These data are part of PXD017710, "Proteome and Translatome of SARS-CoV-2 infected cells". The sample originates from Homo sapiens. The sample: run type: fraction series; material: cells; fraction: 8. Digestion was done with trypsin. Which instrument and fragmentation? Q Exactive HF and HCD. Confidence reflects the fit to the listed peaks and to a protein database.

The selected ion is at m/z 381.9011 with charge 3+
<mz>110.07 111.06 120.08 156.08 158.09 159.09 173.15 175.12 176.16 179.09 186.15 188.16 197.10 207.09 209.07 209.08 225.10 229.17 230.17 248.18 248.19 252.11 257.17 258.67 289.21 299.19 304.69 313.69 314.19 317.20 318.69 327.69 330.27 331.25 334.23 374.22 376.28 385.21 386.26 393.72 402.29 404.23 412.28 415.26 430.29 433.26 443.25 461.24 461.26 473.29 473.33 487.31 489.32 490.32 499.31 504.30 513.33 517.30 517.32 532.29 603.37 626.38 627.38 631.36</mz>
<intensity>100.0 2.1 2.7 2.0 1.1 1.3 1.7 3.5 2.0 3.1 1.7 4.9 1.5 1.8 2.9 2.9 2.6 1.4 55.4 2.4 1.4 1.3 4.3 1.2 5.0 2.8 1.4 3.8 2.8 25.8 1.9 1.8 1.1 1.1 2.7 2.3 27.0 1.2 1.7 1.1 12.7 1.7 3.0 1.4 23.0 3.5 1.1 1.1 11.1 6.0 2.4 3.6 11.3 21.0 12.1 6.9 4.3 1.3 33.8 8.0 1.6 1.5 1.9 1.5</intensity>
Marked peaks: immonium H = 110.07 | intact tag = 230.17 | y1 = 376.28 | b1 = 317.20 | b3 = 461.26 | b4 = 532.29 | a4 = 504.30 | a1 = 289.21 | y2^2 = 257.17 | y2 = 513.33 | a3 = 433.26 | b2 = 374.22 | a5 = 603.37 | b5 = 631.36 | b3-H2O = 443.25
Candidate: (tmt)-SGSAVHK(tmt)
Probability correct: 98%
Could also be: none found
Chemical formula: C44[13C]8H88N12[15N]2O14
Calculated monoisotopic mass: 1142.6814 Da
Explained intensity: 56%
Bonds covered: 6 of 6
Protein's organism: Homo sapiens